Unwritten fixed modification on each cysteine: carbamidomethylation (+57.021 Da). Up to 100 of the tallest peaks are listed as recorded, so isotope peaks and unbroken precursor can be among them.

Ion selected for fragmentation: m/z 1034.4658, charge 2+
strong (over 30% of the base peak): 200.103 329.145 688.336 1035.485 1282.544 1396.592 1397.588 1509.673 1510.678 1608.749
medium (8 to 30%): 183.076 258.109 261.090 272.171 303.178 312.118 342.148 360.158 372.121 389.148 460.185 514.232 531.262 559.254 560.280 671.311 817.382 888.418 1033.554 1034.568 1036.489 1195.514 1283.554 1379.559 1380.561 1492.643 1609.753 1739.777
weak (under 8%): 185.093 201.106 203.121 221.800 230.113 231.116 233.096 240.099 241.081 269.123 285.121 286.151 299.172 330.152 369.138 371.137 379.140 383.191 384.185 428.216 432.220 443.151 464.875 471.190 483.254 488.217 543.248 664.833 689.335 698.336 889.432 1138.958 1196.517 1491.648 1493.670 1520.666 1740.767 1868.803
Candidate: AQEMVINSCFAEQQEQR, probability 99%
Formula: C84H134N26O31S2 | Backbone bonds with an ion: 13 of 16 | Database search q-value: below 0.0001 | Observed mass: 2066.917 Da
Marked peaks:
ion	m/z
b2-NH3+	183.076
b2+	200.103
b2+ iso1	201.106
internal MV-CO	203.121
internal QE-CO	230.113
internal MV	231.116
internal EM-CO	233.096
internal QE-H2O	240.099
internal QE	258.109
internal EM	261.090
y2-NH3+	286.151
y2+	303.178
b3-NH3+	312.118
b3+	329.145
b3+ iso1	330.152
internal EMV-H2O	342.148
internal EMV	360.158
internal QEM-H2O	371.137
internal CFA	379.140
internal QEM	389.148
y3+	432.220
b4+	460.185
internal QEMV	488.217
a5+	531.262
y4-NH3+	543.248
b5+	559.254
y4+	560.280
y5-NH3+	671.311
y5+	688.336
y5+ iso1	689.335
y6+	817.382
y7+	888.418
y9+	1195.514
y9+ iso1	1196.517
y10+	1282.544
y10+ iso1	1283.554
y11-NH3+	1379.559
y11-NH3+ iso1	1380.561
y11+	1396.592
y11+ iso1	1397.588
y12-NH3+	1492.643
y12+	1509.673
y12+ iso1	1510.678
y13+	1608.749
y13+ iso1	1609.753
y14+	1739.777
y14+ iso1	1740.767

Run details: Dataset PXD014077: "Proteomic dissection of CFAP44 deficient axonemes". The material is from Leishmania mexicana MHOM/GT/2001/U1103. The study asks how loss of the axonemal protein CFAP44 changes the protein composition of the Leishmania mexicana flagellar axoneme. Flagellar skeletons were purified from CFAP44 knockout promastigotes and the parental Cas9 T7 line and compared by label-free quantitative proteomics. Experimental condition: strain: MHOM/GT/2001/U1103 Cas9 T7; material: flagellar skeletons (axonemes) of promastigotes; genotype: parental (Cas9 T7); extract: detergent- and salt-insoluble flagellar skeleton fraction. Proteolytic enzyme: trypsin. Tandem mass spectra were obtained on Q Exactive by means of HCD fragmentation.